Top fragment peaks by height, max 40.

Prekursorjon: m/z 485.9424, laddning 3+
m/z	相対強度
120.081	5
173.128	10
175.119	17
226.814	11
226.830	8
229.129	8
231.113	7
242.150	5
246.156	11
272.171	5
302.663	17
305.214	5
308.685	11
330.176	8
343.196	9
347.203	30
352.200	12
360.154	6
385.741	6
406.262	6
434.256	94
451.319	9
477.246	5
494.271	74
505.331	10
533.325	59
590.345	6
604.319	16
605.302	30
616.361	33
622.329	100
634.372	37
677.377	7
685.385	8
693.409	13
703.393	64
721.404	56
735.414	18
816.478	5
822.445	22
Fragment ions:
- 175.119: y1
- 246.156: y2
- 347.203: y3
- 494.271: y4
- 622.329: y5
- 735.414: y6
- 822.445: y7
- 434.256: b1
- 533.325: b2
- 634.372: b3
- 721.404: b4
- 229.129: y2-NH3
- 330.176: y3-NH3
- 477.246: y4-NH3
- 604.319: y5-H2O
- 605.302: y5-NH3
- 302.663: y5-H2O^2
- 616.361: b3-H2O
- 703.393: b4-H2O
- 816.478: b5-H2O
- 406.262: a1
- 505.331: a2
- 693.409: a4
- 242.150: int IQ
- 120.081: F immonium
- 305.214: tag ion
Rank 1: [TMTpro]-EVTSIQFTAR
Est. probability: 99%
Also possible: none
Modifications: a TMTpro tag on the N-terminus | Molecular formula: C58[13C]7H107N15[15N]2O20 | Precursor error: -0.0 ppm | Explained intensity: 87% | Bonds covered: 9 of 9 | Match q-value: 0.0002 | Residues whose order the peaks leave open: none

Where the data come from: The digestion used trypsin. Instrument of acquisition: Orbitrap Fusion Lumos.